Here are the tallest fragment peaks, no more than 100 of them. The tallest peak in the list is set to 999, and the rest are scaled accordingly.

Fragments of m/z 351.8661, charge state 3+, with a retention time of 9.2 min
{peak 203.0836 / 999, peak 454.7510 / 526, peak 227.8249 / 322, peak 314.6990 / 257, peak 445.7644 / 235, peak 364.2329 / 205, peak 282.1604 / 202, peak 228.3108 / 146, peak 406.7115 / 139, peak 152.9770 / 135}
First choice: YYVPSLRR
Match probability: 90%
Matched intensity: 22% | Backbone bonds with an ion: 3 of 7 | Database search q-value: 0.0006 | Observed mass: 1052.576 Da | Residues whose order the peaks leave open: P4-R8
Peak assignments: 314.6990: y5++, 445.7644: y7++, 364.2329: y6++

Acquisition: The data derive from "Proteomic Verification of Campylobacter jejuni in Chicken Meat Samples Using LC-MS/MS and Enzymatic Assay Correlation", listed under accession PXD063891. Experimental condition: material: bacterial colonies isolated from retail chicken meat; medium: selective agar, microaerobic, 37 °C; extract: whole-cell lysate, in-gel trypsin digest. Protease used: trypsin. Tandem mass spectra were obtained on Orbitrap Exploris 240.